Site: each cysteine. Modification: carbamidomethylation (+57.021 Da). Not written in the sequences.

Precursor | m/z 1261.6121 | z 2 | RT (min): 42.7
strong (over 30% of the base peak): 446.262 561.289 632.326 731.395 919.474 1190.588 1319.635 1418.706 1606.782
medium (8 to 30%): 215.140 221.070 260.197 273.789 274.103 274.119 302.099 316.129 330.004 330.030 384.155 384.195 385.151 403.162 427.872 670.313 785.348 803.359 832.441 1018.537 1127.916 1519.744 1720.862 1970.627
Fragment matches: 260.197 y2+, 446.262 y4+, 561.289 y5+, 632.326 y6+, 731.395 y7+, 832.441 y8+, 919.474 y9+, 1018.537 y10+, 1190.588 y12+, 1319.635 y13+, 1418.706 y14+, 1519.744 y15+, 1606.782 y16+, 215.140 b2+, 803.359 b7+, 785.348 b7-H2O+, 274.103 internal GES, 274.119 internal SW, 302.099 internal EGD, 316.129 internal WE, 385.151 internal ESW-H2O, 403.162 internal ESW
Candidate: ITGESWELSTVEGDVSTVAN[+0.9840]GELK
How sure: near certain, 99%
Elemental formula: C108H172N26O43 | Theoretical neutral mass: 2521.2072 Da | Error: +1.0 ppm | Share of listed intensity explained: 84% | Backbone bonds with an ion: 15 of 23 | Protein match: Phosphohexomutase (Fjoh_0266, A5FNC2) | Species: Flavobacterium johnsoniae

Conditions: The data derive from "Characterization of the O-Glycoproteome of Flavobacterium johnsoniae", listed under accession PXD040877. Organism(s): Flavobacterium johnsoniae UW101. Sample details: strain: UW101; extract: SDS-PAGE gel bands, trypsin digest. Protease: trypsin. Run on Orbitrap Fusion Lumos.